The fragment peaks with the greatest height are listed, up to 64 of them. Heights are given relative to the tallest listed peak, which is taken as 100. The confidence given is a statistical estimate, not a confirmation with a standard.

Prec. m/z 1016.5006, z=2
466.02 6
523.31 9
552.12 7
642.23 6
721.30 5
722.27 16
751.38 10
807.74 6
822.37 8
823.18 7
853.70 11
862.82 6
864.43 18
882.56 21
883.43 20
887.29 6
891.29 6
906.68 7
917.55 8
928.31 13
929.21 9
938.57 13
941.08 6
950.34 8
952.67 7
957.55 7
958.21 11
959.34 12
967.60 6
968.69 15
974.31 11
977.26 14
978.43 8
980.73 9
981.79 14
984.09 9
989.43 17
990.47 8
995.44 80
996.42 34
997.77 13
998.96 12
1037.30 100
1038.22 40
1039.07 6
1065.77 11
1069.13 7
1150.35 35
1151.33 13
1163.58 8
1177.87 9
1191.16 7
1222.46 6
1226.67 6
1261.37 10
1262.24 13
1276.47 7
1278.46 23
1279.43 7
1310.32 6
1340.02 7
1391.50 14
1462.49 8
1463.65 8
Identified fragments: b6-H2O 552.12; y16-H2O++ 822.37; b9-H2O 864.43; y18-H2O++ 928.31; b10 995.44; b10 13C 996.42; y10 1037.30; y10 13C 1038.22; y11 1150.35; y11 13C 1151.33; y12-NH3 1261.37; y12 1278.46; y12 13C 1279.43; y13 1391.50; y14 1462.49; y14 13C 1463.65
Peptide: ASIVAQALQLPSSGDASC(cam)EK (90%)
Monoisotopic mass: 2030.9943 Da | Error: -3.7 ppm | Explained intensity: 48% | Precursor neutral mass: 2030.987 Da

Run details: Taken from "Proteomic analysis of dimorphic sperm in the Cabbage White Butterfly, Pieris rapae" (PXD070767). Sampled organism(s): Pieris rapae rapae. Sample conditions: health: wild-caught adult male. The proteins were cleaved with trypsin. The measurements used Orbitrap Fusion Lumos as the mass spectrometer and CID for fragmentation. Fragments were measured at unit resolution, so match them within 0.5 m/z.